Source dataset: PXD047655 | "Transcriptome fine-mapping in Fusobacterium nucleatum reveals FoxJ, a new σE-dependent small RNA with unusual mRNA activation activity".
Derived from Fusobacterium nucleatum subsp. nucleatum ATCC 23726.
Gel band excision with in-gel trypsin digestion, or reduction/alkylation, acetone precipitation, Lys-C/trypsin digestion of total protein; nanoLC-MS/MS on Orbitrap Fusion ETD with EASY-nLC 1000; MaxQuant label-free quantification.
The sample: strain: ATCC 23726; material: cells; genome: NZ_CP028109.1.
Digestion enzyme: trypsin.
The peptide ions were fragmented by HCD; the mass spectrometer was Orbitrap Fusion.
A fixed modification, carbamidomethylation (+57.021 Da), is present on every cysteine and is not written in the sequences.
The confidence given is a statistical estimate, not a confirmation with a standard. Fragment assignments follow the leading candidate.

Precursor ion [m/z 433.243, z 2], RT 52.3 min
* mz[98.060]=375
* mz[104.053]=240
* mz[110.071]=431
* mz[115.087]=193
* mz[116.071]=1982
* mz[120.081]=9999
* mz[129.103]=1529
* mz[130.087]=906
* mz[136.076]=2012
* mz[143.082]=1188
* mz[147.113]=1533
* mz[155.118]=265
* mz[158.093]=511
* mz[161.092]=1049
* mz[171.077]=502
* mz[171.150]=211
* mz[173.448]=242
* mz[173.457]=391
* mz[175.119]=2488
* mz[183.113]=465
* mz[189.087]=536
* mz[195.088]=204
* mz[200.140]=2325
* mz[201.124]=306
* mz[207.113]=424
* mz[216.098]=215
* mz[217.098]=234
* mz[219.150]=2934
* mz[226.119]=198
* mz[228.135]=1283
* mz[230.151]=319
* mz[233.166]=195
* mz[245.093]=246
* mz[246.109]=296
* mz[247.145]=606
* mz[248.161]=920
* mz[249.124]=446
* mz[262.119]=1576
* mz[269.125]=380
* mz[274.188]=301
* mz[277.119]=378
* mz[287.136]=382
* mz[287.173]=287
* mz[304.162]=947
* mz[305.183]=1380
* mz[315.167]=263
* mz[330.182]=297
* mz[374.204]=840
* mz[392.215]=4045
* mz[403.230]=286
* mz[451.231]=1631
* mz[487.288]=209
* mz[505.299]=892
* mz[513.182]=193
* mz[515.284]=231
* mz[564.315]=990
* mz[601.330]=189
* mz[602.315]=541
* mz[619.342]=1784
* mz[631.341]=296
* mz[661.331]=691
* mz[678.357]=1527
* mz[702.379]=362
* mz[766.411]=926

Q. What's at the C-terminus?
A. K, that is, lysine.

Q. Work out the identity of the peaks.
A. imm. F = 120.081 | y1-H2O = 129.103 | y1-NH3 = 130.087 | y1 = 147.113 | internal IS-H2O = 183.113 | internal NI-CO = 200.140 | internal IS = 201.124 | a2 = 219.150 | internal NI = 228.135 | y2-H2O = 230.151 | internal SGT = 246.109 | b2 = 247.145 | y2 = 248.161 | internal FN = 262.119 | y3-H2O = 287.173 | y3 = 305.183 | internal NIS = 315.167 | y4-H2O = 374.204 | y4 = 392.215 | y5-H2O = 487.288 | y5 = 505.299 | y6-H2O = 601.330 | y6-NH3 = 602.315 | y6 = 619.342 | y7 = 766.411

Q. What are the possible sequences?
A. VFNISGTK 0.99

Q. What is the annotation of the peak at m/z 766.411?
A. m/z 766.411 represents y7, namely the last 7 residues (FNISGTK), charge 1+.